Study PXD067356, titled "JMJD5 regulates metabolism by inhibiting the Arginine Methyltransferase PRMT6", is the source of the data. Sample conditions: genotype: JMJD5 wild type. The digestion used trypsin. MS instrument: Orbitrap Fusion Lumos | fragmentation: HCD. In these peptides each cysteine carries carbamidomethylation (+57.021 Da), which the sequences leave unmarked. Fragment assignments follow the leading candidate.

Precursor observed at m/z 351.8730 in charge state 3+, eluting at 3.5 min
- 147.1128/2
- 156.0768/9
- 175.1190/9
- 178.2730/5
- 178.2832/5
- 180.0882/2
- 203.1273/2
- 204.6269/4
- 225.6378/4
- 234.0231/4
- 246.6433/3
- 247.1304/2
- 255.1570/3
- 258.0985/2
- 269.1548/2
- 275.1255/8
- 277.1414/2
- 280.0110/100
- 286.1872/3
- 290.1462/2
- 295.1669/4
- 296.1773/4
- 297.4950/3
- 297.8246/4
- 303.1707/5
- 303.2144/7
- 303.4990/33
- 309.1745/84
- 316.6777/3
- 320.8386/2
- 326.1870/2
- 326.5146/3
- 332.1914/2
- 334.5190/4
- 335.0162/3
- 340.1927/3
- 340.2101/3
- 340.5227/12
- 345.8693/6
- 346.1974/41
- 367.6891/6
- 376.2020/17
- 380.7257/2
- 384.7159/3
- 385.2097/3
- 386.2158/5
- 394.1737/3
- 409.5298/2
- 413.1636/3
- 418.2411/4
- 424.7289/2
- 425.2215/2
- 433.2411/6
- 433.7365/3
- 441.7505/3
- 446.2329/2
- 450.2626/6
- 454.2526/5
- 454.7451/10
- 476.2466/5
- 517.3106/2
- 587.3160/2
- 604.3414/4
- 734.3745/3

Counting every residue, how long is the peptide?
8 residues.

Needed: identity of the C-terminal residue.
K = lysine.

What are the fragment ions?
147.1128 → y1
303.2144 → y2
418.2411 → y3
517.3106 → y4
604.3414 → y5
380.7257 → y6++
225.6378 → b3++
269.1548 → b4++
376.2020 → b6++
454.2526 → b7++
286.1872 → y2-NH3
587.3160 → y5-NH3
277.1414 → b2-NH3
433.2411 → b3-NH3
734.3745 → b6-NH3
367.6891 → b6-NH3++
345.8693 → prec-H2O+++
346.1974 → prec-NH3+++

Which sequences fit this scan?
#1 HRRSVDRK: firm, 99%